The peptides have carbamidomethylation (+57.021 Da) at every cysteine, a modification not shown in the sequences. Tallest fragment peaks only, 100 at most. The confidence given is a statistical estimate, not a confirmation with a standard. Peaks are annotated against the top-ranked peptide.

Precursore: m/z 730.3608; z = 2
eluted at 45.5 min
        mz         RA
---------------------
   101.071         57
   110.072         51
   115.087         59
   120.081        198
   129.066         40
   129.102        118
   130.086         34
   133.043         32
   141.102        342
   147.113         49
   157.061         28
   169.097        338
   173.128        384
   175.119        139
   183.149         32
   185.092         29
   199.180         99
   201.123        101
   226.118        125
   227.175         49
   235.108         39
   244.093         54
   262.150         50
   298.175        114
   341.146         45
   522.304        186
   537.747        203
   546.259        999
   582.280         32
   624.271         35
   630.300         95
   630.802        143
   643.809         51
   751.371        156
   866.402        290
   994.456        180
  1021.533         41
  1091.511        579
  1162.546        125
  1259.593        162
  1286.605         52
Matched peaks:
- y1, 175.119
- y2, 262.150
- y4, 522.304
- y6, 751.371
- y7, 866.402
- y8, 994.456
- y9, 1091.511
- y9^2, 546.259
- y10, 1162.546
- y11, 1259.593
- y11^2, 630.300
- b2, 201.123
- b3, 298.175
- y9-17^2, 537.747
- a2, 173.128
- internal PA-28, 141.102
- internal PA, 169.097
- internal PQ, 226.118
- internal QD, 244.093
- internal PQD, 341.146
- immonium Q, 101.071
- immonium F, 120.081
- y11^2 isotope, 630.802
Match: SLPAPQDNDFLSR (confidence 0.99)
Molecular formula: C63H98N18O22
Share of listed intensity explained: 85%
Bonds covered: 9 of 12
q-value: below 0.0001
Protein: Receptor-interacting serine/threonine-protein kinase 2 (RIPK2, O43353)
Protein's organism: Homo sapiens
Precursor neutral mass: 1458.707 Da

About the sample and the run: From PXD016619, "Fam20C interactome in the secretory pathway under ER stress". Source organism: Homo sapiens. The sample: strain: HepG2; material: cells; genotype: FLAG-tagged Fam20C overexpression; extract: anti-FLAG immunoprecipitation, in-gel digest. Protein digestion was performed with trypsin. These are HCD spectra acquired on Q Exactive.